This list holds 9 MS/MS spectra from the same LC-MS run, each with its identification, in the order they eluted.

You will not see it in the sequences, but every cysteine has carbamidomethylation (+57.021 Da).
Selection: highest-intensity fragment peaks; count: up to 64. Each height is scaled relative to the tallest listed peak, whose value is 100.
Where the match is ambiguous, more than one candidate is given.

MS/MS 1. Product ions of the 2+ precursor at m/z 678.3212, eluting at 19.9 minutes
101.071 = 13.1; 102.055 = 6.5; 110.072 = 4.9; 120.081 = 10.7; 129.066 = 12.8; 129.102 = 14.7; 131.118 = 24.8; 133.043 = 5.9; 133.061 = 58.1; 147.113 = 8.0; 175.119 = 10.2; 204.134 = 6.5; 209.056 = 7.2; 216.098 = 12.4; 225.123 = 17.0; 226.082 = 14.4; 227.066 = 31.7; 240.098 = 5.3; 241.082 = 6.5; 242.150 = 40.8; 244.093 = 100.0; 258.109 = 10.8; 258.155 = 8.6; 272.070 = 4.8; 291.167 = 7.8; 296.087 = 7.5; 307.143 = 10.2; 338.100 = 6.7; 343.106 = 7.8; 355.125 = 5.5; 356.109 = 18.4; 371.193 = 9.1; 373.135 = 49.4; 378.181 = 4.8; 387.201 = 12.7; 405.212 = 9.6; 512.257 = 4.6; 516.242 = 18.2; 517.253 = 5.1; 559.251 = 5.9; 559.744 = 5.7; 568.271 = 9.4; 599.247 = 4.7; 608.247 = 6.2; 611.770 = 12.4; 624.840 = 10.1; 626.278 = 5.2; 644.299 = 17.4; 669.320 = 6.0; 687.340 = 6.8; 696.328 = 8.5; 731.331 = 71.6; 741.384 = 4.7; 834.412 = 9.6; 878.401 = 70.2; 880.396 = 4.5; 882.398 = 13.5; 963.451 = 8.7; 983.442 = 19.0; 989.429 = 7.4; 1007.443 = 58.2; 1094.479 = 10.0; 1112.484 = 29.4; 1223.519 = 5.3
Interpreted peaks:
147.113 → y1 +K
204.134 → y2 +G
291.167 → y3 +S
405.212 → y4 +N
568.271 → y5 +Y
696.328 → y6 +Q
882.398 → y8 +GE
983.442 → y9 +T
1112.484 → y10 +E
242.150 → b2 +IQ
371.193 → b3 +E
129.102 → y1-H2O
387.201 → y4-H2O
1094.479 → y10-H2O
1223.519 → y11-NH3
611.770 → y11-H2O^2
225.123 → b2-NH3
101.071 → imm. Q
102.055 → imm. E
Leading candidate: IQETGEQYNSGK via the M+2 peak - very high, 99%
Formula: C56H88N16O23 | Cleavages seen: 9 of 11 | Source protein: non-specific serine/threonine protein kinase (GL50803_009289, A8BBR0) | Location: 275-286

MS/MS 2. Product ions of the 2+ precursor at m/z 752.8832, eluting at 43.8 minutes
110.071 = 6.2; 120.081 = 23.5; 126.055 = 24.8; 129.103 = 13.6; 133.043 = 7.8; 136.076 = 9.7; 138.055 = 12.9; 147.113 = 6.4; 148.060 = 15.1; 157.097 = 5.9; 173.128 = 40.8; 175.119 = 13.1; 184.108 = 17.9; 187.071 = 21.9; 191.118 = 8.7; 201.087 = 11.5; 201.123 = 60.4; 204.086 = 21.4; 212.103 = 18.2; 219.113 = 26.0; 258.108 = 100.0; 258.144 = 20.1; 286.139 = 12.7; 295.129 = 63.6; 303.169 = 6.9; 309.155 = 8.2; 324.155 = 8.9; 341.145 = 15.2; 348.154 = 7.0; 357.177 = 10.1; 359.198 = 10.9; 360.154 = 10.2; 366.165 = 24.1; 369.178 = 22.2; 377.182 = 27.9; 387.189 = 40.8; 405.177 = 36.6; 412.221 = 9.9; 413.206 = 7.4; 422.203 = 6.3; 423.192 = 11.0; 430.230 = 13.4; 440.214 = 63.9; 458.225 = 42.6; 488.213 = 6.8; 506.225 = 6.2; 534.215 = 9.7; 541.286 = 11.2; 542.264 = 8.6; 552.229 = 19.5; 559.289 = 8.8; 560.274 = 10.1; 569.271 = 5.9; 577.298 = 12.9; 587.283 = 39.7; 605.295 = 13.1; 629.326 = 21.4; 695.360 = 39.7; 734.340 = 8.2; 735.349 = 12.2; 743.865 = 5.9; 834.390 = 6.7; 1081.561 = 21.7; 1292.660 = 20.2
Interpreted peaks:
175.119 → y1 +R
629.326 → y5
1081.561 → y9
541.286 → y9^2
1292.660 → y11 +PN
695.360 → y12^2 +P
212.103 → b2 +NP
309.155 → b3 +P
184.108 → a2
743.865 → prec-NH3^2
Leading candidate: NPPNPQQVPLEDR via the M+1 peak - very high, 99%
Formula: C64H102N20O22 | Cleavages seen: 6 of 12 | Source protein: IAD-5 dynein heavy chain (GL50803_00111950, A0A644F9X9) | Location: 773-785

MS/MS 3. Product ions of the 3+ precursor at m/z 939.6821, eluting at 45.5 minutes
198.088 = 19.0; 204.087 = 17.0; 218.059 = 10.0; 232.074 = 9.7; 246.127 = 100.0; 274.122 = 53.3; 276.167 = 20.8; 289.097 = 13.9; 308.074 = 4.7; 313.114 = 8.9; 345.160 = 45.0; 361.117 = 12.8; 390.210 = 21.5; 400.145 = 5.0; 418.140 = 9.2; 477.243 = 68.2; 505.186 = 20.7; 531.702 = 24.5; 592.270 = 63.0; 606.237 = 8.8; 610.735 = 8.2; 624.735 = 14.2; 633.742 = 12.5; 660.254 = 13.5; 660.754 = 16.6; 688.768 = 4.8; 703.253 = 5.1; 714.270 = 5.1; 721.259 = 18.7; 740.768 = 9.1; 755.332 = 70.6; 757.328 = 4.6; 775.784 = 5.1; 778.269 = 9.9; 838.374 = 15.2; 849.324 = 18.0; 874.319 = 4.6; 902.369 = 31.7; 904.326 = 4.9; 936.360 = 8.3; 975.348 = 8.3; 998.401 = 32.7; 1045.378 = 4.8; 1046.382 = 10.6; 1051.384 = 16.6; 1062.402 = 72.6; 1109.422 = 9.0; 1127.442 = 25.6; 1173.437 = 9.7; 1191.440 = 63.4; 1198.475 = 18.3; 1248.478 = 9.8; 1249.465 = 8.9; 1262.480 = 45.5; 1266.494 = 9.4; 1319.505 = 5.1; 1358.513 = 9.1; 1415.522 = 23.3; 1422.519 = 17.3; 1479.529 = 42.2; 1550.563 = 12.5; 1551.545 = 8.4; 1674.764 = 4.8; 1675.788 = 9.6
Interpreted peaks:
276.167 → y2 +TR
390.210 → y3 +N
477.243 → y4 +S
592.270 → y5 +D
755.332 → y6 +Y
902.369 → y7 +M[Oxidation]
1062.402 → y8 +C
531.702 → y8^2
1191.440 → y9 +E
1262.480 → y10 +A
1422.519 → y11 +C
1479.529 → y12 +G
1550.563 → y13 +A
775.784 → y13^2
274.122 → b2 +CI
345.160 → b3 +A
505.186 → b4 +C
606.237 → b5 +T
721.259 → b6 +D
849.324 → b7 +Q
936.360 → b8 +S
1051.384 → b9 +D
838.374 → y7-CH4SO
998.401 → y8-CH4SO
1045.378 → y8-NH3
1127.442 → y9-CH4SO
1173.437 → y9-H2O
1198.475 → y10-CH4SO
1358.513 → y11-CH4SO
874.319 → y16-H2O^2
975.348 → y18-H2O^2
703.253 → b6-H2O
1319.505 → b13-H2O
246.127 → a2
218.059 → internal GC
232.074 → internal AC
289.097 → internal AGC
308.074 → internal CM[Oxidation]
361.117 → internal CAE
418.140 → internal GCAE
1046.382 → y8-NH3 M+1
Leading candidate: CIACTDQSDGGTAGCAECM[Oxidation]YDSNTR via the M+1 peak - very high, 99%
Formula: C105H166N34O47S5 | Cleavages seen: 20 of 24 | Source protein: VSP with INR (GL50803_0014586, A0A644F893) | Location: 212-236

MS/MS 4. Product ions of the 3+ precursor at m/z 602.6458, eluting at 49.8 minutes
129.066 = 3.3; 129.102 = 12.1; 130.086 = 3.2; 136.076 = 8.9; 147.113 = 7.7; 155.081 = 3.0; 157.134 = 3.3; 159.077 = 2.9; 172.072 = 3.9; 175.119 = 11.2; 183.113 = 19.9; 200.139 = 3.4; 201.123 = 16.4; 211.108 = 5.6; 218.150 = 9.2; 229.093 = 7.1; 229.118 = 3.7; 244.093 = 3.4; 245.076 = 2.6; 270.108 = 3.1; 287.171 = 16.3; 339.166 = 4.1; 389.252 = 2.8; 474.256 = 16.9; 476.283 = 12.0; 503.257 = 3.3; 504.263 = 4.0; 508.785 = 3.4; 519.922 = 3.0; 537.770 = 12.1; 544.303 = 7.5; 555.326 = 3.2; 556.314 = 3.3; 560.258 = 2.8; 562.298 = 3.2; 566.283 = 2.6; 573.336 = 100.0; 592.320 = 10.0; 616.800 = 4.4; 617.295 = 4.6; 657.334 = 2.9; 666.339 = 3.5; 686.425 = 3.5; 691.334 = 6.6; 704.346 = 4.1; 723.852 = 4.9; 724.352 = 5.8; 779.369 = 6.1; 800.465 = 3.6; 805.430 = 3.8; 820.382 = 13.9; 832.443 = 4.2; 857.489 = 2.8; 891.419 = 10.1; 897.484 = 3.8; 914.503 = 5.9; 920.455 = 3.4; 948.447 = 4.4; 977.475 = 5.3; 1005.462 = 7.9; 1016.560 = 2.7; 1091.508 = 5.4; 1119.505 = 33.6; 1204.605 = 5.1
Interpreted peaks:
175.119 → y1 +R
389.252 → y3 +TI
476.283 → y4 +S
573.336 → y5 +P
287.171 → y5^2
686.425 → y6 +I
800.465 → y7 +N
857.489 → y8 +G
914.503 → y9 +G
562.298 → b4
691.334 → b5 +E
820.382 → b6 +E
891.419 → b7 +A
948.447 → b8 +G
1005.462 → b9 +G
1119.505 → b10 +N
560.258 → b10^2
616.800 → b11^2 +I
555.326 → y5-H2O
556.314 → y5-NH3
897.484 → y9-NH3
977.475 → a9
1091.508 → a10
129.066 → internal AG
172.072 → internal GN
229.093 → internal GGN
136.076 → imm. Y
Leading candidate: LREYEEAGGNIPSTIR via the M+1 peak - very high, 99%
Formula: C77H125N23O27 | Cleavages seen: 11 of 15 | Source protein: Uncharacterized protein (GL50803_0017249, A8BAF5) | Location: 1629-1644

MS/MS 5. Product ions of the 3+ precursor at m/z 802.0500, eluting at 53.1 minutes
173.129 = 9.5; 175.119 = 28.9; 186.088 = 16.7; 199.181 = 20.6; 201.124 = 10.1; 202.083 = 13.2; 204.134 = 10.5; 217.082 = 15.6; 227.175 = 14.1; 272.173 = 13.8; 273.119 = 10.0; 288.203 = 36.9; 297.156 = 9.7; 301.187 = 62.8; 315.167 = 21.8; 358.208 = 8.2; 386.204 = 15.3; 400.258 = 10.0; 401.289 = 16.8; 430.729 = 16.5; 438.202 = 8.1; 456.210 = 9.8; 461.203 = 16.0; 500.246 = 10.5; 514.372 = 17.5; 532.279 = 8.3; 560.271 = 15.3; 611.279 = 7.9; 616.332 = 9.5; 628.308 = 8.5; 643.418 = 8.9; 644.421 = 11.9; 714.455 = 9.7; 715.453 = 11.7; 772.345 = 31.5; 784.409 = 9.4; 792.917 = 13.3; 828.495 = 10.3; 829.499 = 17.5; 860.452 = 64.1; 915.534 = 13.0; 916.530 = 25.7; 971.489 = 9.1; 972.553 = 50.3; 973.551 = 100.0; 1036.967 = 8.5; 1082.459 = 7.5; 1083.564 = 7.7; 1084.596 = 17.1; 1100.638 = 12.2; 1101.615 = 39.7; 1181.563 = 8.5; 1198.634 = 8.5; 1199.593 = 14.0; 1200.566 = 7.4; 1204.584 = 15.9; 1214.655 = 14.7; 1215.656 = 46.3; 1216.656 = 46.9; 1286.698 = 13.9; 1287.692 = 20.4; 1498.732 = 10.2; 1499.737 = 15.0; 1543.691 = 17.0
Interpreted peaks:
204.134 → y2 +GK
301.187 → y3 +P
400.258 → y4 +V
616.332 → y6 +TD
860.452 → y8 +PF
430.729 → y8^2
1204.584 → y11 +SEQ
1543.691 → b14
772.345 → b14^2
971.489 → y9-NH3
456.210 → b4-H2O
461.203 → internal PFTD
560.271 → internal PFTDV
Leading candidate: EKDTPNDQATVSEQPFTDVPGK via the M+1 peak - high, 90%
Formula: C102H159N27O40 | Cleavages seen: 6 of 21 | Source protein: RNA binding protein (GL50803_0092031, A8BU38) | Location: 603-624

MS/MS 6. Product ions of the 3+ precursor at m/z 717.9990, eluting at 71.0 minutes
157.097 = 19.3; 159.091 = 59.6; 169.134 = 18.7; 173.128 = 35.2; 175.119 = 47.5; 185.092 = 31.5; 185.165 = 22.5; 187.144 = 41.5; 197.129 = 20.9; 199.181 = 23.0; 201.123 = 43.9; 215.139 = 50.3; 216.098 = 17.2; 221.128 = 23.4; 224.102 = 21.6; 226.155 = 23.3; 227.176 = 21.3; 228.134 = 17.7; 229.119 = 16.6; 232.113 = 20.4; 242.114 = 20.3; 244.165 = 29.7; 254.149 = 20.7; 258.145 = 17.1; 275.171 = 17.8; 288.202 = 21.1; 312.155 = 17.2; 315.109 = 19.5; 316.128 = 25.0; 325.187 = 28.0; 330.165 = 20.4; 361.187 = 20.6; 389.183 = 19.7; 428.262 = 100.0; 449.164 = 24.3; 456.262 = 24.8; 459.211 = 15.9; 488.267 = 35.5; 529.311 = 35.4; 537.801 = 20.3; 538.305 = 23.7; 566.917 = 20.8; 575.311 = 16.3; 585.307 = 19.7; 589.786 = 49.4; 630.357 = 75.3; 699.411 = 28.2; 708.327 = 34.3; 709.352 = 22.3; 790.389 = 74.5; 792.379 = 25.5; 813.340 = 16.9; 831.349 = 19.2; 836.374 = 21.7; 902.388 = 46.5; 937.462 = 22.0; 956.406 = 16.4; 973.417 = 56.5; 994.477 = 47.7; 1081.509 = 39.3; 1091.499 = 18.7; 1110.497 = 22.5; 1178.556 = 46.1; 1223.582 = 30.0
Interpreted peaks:
175.119 → y1 +R
428.262 → y4 +PVG
529.311 → y5 +T
630.357 → y6 +T
790.389 → y7 +C
937.462 → y8 +F
994.477 → y9 +G
1081.509 → y10 +S
1178.556 → y11 +P
589.786 → y11^2
831.349 → b8
902.388 → b9 +A
973.417 → b10 +A
813.340 → b8-H2O
956.406 → b10-NH3
224.102 → internal PSG-H2O
242.114 → internal PSG
254.149 → internal PVG
389.183 → internal PSGF
Leading candidate: APGNLMCSAAPSGFCTTPVGR via the M+1 peak - very high, 99%
Formula: C89H143N27O29S3 | Cleavages seen: 11 of 20

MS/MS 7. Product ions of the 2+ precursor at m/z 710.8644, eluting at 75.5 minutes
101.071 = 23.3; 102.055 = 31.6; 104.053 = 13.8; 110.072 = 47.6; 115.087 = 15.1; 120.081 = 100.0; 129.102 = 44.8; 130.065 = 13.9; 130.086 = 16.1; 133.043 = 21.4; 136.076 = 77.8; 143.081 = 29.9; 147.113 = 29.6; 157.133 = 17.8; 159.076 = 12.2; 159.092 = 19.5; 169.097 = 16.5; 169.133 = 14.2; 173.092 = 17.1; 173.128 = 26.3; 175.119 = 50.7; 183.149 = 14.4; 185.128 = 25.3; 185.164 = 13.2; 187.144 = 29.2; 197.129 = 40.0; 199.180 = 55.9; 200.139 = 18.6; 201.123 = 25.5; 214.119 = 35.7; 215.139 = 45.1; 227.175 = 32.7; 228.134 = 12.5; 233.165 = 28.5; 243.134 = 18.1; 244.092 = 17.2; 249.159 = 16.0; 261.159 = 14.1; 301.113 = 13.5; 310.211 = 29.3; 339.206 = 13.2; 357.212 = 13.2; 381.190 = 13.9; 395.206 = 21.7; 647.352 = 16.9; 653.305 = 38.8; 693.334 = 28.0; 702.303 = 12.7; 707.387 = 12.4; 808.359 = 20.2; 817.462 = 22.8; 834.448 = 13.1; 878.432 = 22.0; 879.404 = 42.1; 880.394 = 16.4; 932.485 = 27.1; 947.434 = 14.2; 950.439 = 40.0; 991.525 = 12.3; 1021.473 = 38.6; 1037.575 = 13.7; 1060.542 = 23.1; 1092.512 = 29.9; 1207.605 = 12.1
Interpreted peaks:
175.119 → y1 +R
693.334 → y6
808.359 → y7 +D
879.404 → y8 +A
950.439 → y9 +A
1021.473 → y10 +A
1092.512 → y11 +A
215.139 → b2 +IT
197.129 → b2-H2O
310.211 → b3-H2O
187.144 → a2
214.119 → internal AAA
357.212 → internal TLAA
133.043 → imm. C(cam)
Leading candidate: ITLAAAADALCSSR via the M+1 peak - high, 90%
Formula: C58H102N18O21S | Cleavages seen: 8 of 13 | Source protein: Uncharacterized protein (GL50803_005809, A8BQ63) | Location: 181-194

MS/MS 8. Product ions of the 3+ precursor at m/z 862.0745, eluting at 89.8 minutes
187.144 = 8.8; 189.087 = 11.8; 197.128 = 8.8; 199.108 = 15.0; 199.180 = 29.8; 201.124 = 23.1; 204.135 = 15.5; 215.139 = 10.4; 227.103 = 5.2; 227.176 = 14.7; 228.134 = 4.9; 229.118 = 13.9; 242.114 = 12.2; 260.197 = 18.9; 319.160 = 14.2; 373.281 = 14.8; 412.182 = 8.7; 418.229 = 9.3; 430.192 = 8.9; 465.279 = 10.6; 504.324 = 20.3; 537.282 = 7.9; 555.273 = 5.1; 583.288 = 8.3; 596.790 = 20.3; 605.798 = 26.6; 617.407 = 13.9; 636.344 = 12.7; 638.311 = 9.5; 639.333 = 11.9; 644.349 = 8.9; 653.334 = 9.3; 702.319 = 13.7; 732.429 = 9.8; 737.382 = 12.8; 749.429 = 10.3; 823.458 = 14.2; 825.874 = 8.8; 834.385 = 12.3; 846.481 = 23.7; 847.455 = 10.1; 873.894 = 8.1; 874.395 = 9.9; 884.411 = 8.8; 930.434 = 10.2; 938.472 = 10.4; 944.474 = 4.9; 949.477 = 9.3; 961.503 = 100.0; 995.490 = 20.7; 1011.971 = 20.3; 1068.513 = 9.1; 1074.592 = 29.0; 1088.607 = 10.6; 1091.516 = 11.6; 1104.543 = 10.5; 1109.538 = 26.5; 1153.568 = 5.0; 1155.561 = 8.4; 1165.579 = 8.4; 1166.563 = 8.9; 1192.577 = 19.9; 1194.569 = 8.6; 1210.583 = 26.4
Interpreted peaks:
204.135 → y2 +GK
319.160 → y3 +D
418.229 → y4 +V
638.311 → y6 +GY
737.382 → y7 +V
873.894 → y16^2
930.434 → y17^2 +L
1011.971 → y18^2 +Y
1068.513 → y19^2 +I
189.087 → b2 +ST
430.192 → b5-H2O
874.395 → y16^2 M+1
Leading candidate: STSTAIYLVDADHDLEDVGYVDGK via the M+1 peak - high, 90%
Formula: C112H171N27O43 | Cleavages seen: 10 of 23 | Source protein: Phosphoprotein phosphatase 2A regulatory subunit (GL50803_0017538, A8B7R6) | Location: 659-682

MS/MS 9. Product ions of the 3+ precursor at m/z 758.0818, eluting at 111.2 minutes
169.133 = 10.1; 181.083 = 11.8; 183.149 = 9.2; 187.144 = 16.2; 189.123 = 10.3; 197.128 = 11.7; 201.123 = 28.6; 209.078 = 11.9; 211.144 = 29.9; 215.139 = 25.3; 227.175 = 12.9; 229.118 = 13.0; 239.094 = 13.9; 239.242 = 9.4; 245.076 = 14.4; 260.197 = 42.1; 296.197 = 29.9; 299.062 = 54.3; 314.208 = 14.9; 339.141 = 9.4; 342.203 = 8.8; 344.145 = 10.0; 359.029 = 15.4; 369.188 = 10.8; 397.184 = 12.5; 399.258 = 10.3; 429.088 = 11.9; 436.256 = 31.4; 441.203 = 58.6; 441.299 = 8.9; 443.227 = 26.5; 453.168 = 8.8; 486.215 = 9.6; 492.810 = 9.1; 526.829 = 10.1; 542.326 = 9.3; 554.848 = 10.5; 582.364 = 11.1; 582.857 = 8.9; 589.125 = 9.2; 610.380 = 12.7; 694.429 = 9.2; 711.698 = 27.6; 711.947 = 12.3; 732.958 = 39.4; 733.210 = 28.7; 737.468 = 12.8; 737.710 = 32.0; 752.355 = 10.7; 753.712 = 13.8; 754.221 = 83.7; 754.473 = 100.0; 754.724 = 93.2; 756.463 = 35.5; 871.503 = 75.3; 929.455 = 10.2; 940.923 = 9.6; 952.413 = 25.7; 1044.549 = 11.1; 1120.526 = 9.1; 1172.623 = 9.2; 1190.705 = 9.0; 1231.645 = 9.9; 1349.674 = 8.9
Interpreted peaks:
260.197 → y2 +LK
756.463 → y7
1044.549 → y9 +CQ
1172.623 → y10 +Q
201.123 → b2 +LS
314.208 → b3 +L
542.326 → b5 +ID
296.197 → b3-H2O
Leading candidate: LSLIDILTTEQCQNSPVVLK via the M+1 peak - high, 85%
Formula: C99H171N25O33S | Cleavages seen: 7 of 19 | Source protein: Uncharacterized protein (GL50803_0015399, D3KGK9) | Location: 363-382

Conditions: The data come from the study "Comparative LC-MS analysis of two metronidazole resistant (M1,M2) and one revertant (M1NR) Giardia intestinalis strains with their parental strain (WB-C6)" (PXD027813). Biological source: Giardia lamblia ATCC 50803. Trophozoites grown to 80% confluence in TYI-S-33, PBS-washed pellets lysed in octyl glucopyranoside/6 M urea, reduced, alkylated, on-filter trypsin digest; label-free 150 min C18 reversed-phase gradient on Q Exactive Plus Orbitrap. Sample conditions: material: trophozoite cells; medium: TYI-S-33; strain: WB-C6; genotype: parental, metronidazole sensitive. The sample was digested using trypsin. Which instrument and fragmentation? Q Exactive Plus and HCD.